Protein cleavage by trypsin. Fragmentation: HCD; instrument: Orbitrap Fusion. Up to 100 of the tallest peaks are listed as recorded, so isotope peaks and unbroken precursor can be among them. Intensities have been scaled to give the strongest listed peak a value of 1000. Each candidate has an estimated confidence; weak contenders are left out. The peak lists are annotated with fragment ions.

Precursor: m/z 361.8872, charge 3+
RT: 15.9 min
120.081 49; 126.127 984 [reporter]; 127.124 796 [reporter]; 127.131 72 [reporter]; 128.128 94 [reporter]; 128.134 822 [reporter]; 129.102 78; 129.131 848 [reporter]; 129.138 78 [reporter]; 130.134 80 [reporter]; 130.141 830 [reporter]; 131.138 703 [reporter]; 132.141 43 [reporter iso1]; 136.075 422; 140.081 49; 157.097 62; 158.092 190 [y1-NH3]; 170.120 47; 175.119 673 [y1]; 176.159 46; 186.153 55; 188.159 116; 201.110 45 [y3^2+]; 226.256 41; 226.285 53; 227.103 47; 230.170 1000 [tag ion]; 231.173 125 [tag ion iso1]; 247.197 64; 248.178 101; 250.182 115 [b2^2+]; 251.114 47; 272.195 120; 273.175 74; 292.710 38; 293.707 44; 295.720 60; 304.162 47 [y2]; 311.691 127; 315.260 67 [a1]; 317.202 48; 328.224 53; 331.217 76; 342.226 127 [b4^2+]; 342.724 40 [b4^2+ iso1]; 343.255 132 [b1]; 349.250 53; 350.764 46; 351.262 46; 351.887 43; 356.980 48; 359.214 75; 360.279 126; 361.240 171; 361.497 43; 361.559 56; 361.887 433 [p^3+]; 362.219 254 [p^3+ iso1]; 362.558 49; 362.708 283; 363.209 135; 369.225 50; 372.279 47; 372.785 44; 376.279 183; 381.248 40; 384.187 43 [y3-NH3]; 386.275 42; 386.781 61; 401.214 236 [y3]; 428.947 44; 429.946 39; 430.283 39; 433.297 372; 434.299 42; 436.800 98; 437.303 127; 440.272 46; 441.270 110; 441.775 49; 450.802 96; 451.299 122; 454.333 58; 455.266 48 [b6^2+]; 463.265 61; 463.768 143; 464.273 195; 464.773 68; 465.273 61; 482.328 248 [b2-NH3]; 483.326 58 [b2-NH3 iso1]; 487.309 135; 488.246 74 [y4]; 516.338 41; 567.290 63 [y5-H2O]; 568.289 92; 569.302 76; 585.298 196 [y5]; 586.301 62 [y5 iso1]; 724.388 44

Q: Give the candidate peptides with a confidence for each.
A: [+229.1629]-LRPSPER [near certain, 98%]

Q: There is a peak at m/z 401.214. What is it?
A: The ion at m/z 401.214 is y3, corresponding to the last 3 residues (PER), charge 1+.

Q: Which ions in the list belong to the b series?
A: b1, b2, b4 and b6.